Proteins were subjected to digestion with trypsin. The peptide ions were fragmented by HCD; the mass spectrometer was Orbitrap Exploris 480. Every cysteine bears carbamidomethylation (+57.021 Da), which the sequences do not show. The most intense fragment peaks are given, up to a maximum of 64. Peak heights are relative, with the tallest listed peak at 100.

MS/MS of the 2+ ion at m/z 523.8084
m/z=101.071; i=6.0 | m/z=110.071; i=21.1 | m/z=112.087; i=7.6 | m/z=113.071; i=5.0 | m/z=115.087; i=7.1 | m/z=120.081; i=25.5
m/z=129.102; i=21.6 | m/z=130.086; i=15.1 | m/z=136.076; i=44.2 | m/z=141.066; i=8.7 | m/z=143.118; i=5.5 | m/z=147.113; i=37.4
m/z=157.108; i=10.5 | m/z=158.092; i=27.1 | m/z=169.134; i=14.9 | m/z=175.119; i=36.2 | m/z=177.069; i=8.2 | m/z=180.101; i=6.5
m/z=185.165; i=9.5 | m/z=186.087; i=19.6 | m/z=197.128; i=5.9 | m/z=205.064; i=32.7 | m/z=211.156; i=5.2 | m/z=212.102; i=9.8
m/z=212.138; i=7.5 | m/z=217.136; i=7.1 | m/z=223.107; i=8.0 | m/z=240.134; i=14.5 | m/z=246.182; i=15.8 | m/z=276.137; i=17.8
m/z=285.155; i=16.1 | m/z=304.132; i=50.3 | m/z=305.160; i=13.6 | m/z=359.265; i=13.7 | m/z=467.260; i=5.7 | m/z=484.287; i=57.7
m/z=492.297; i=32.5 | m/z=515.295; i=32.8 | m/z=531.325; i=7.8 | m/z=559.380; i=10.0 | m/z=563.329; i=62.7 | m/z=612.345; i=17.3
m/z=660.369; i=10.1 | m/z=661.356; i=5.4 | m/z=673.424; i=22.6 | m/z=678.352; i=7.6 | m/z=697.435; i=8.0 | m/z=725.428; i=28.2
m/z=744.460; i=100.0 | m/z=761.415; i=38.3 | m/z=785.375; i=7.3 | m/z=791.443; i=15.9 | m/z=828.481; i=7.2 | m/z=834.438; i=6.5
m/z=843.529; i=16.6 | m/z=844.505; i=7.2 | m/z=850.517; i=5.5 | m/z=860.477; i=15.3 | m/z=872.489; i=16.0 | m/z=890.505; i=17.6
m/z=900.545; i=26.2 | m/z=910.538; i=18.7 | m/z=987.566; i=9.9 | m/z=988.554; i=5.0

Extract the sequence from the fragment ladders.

The neutral mass calculated from the precursor m/z 523.8084 and charge 2+ is 1045.602 Da.

The y series goes from the C-terminus, and its starting value is water plus a proton (19.018):
y1 175.119: +156.101 = R
y? 563.329: +388.210 = a stretch that the mass alone does not identify
y? 678.352: +115.023 = D
y? 791.443: +113.091 = L/I
y? 890.505: +99.062 = V
End of the y ladder to MH+: 156.10 = R

Stepping through the b ions from the N-terminus, beginning from a proton (1.007):
b? 484.287: +483.280 = a stretch that the mass alone does not identify
b? 612.345: +128.058 = tentatively Q, or A + G, order unknown
b? 725.428: +113.083 = L/I
b? 872.489: +147.061 = F
Gap between the last b ion and the whole peptide (MH+, less water): 156.11 = R

From these steps alone: RVLD[128.058 Da]LFR. Read L as L or I.

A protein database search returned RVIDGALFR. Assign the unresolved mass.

128.058 Da is GA, whose residues add up to 128.059.
Calculated mass 1045.603 Da; observed 1045.602 Da.

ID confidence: 0.99
Matched peaks:
112.087  imm(R-NH3)
120.081  imm(F)
157.108  y1-H2O
158.092  y1-NH3
175.119  y1
305.160  y2-NH3
467.260  b4-NH3
484.287  b4
515.295  p-NH3(2+)
563.329  y5
612.345  b6
678.352  y6
697.435  a7
725.428  b7
791.443  y7
844.505  a8
872.489  b8
890.505  y8
Likely co-fragmented peptide: M(+15.99)GVANSILVK, 2+, precursor 524.30. Ions: y1 147.113, b2 205.064, y2 246.182, b3 304.132, y3 359.265, y5 559.380, y6 673.424, y7 744.460, y8 843.529, y9 900.545